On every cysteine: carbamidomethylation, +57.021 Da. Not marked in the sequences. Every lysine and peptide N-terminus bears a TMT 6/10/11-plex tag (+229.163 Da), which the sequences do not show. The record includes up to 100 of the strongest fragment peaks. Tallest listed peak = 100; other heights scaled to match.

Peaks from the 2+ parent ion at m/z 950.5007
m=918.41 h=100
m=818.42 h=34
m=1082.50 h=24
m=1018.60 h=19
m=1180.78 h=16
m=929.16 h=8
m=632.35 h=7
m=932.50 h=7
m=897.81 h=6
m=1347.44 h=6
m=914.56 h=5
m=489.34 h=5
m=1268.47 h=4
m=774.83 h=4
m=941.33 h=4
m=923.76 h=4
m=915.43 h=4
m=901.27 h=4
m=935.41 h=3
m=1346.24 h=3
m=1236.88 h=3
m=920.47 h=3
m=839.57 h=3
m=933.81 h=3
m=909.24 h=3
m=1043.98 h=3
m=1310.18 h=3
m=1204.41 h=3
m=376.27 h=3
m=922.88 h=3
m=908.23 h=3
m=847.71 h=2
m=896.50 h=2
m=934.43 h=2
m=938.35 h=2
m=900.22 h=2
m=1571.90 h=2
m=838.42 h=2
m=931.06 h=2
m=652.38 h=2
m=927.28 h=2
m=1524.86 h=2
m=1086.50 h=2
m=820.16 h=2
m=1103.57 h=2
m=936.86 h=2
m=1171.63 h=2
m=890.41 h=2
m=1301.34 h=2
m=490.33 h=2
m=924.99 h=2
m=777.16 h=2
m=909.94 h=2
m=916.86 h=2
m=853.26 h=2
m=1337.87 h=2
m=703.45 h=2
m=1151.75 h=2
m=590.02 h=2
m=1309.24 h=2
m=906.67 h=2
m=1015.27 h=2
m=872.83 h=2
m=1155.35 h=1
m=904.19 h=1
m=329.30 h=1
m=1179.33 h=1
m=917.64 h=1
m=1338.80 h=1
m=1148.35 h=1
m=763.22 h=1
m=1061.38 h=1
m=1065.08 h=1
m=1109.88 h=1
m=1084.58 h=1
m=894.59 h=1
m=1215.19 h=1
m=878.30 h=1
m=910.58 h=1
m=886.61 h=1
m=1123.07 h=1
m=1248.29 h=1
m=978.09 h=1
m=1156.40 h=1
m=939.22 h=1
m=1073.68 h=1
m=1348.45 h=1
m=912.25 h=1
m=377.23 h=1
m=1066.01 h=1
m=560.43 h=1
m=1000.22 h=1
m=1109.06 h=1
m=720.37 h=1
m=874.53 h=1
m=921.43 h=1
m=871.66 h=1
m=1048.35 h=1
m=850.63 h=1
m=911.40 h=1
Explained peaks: [(376.27, "y1"), (838.42, "y4"), (1082.50, "y6"), (632.35, "b4"), (818.42, "b6"), (915.43, "b7")]
Ranking:
1) VTSDADPM(ox)WYLK, probability 99%
Modifications: oxidation on M8; Theoretical neutral mass: 1898.9854 Da; Mass error: +0.8 ppm; Cleavages seen: 5 of 11; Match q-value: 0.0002; Protein: DNA-directed RNA polymerase III subunit RPC2 (POLR3B, Q9NW08); Location: 65-76; Taxon: Homo sapiens; Precursor neutral mass: 1898.987 Da; Stretches of unproven order: V1-D4, A5-D6, W9-L11

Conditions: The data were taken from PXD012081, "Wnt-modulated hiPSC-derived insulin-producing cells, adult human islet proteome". This sample is of Homo sapiens origin. Sample conditions: run type: fraction series; material: hiPSC-derived pancreatic endocrine cells and adult pancreatic islets (mixed in TMT pool); extract: basic pH reversed-phase peptide fraction. Digested with trypsin. Instrument and fragmentation method: Orbitrap Fusion, CID. MS2 resolution: low (0.5 m/z tolerance).